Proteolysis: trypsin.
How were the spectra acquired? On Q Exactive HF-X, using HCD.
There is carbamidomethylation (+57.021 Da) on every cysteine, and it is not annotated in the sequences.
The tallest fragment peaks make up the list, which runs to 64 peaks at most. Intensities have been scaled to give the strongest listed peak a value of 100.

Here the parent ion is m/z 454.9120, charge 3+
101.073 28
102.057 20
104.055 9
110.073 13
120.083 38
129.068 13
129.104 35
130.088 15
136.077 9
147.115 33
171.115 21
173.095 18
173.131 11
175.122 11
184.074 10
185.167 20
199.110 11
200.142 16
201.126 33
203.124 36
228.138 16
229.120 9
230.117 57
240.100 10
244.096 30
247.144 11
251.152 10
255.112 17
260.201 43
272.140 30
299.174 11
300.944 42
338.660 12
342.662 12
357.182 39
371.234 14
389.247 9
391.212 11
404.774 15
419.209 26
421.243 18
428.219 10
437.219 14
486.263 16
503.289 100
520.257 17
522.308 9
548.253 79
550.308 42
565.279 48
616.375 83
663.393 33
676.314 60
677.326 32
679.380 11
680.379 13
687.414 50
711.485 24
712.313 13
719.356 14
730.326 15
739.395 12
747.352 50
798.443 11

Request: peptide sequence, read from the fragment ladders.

Neutral mass 1361.714 Da (precursor m/z 454.9120, 3+).

From a start of water plus a proton (19.018), the y ions read from the C-terminal end:
y1 147.115: +128.097 = K
y2 260.201: +113.086 = L/I
y3 389.247: +129.046 = E
y4 503.289: +114.042 = N
y5 616.375: +113.086 = L/I
y6 687.414: +71.039 = A
The whole peptide (MH+) lies 675.31 above the last y ion, matching a gap (residues unknown)

The b-ion series, read from the N-terminus, with a start of 1.007 (one proton):
b2 272.140: +271.133 = tentatively D + R, order unknown
b3 419.209: +147.069 = F
b4 548.253: +129.044 = E
b5 676.314: +128.061 = Q
b6 747.352: +71.038 = A

From these steps alone: {271.133}FEQALNELK. L is written for L/I.

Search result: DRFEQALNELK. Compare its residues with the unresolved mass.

Gap 271.133 -> DR (271.128)
Its calculated mass is 1361.694 Da, and the precursor gives 1361.714.

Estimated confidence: very strong, 99%
Ion assignments: {"147.115": "y(1)", "260.201": "y(2)", "389.247": "y(3)", "503.289": "y(4)", "616.375": "y(5)", "687.414": "y(6)", "272.140": "b(2)", "419.209": "b(3)", "548.253": "b(4)", "676.314": "b(5)", "338.660": "b(5)++", "747.352": "b(6)", "129.104": "y(1)-H2O", "130.088": "y(1)-NH3", "371.234": "y(3)-H2O", "486.263": "y(4)-NH3", "798.443": "y(7)-NH3", "255.112": "b(2)-NH3", "730.326": "b(6)-NH3", "391.212": "a(3)", "520.257": "a(4)", "719.356": "a(6)", "200.142": "int(LN-CO)", "228.138": "int(LN)", "244.096": "int(NE)", "299.174": "int(ALN)", "357.182": "int(LNE)", "428.219": "int(ALNE)", "101.073": "immonium Q", "102.057": "immonium E", "120.083": "immonium F"}